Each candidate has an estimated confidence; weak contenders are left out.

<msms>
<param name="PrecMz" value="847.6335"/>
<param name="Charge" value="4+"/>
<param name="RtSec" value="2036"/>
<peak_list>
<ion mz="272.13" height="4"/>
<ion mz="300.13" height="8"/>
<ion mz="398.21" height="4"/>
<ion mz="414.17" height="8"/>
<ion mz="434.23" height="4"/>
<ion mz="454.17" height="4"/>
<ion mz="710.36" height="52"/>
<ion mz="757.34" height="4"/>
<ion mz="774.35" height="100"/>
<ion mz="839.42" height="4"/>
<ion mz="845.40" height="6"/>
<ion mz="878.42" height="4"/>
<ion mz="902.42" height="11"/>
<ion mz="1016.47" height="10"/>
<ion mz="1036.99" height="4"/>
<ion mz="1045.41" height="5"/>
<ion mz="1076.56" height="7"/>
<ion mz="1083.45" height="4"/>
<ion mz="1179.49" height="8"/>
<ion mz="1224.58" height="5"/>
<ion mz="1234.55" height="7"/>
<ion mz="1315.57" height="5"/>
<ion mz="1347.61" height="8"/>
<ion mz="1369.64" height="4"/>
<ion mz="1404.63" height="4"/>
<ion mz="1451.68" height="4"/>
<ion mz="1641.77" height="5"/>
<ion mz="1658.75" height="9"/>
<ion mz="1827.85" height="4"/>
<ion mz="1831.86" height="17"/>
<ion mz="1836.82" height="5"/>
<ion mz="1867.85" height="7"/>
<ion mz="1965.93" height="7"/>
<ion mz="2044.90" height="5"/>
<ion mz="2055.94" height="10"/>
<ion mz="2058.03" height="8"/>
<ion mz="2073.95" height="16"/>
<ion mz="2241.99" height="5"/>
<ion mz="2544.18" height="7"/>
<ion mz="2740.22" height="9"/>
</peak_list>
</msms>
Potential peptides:
1) GFSGLDGAKGDTGP(ox)AGP(ox)KGEPGSP(ox)GENGAP(ox)GQM(ox)GPR (15%)
2) GFSGLDGAKGDTGP(ox)AGPKGEP(ox)GSP(ox)GENGAP(ox)GQM(ox)GPR (5%)
3) GFSGLDGAKGDTGP(ox)AGP(ox)KGEPGSP(ox)GENGAP(ox)GQMGP(ox)R (5%)
4) none of these (75%)
Explained peaks (top candidate): y7-CH4SO 710.36 | y7-NH3 757.34 | y7 774.35 | y8 845.40 | y9 902.42 | y10 1016.47 | b23++ 1036.99 | b27-H2O++ 1234.55 | y13 1315.57 | b15 1347.61 | b16 1404.63 | b20 1831.86 | b23-NH3 2055.94

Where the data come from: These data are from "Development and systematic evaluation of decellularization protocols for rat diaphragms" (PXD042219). The sample was taken from Rattus norvegicus. Proteins were subjected to digestion with trypsin. The mass spectrometer used for acquisition was impact II.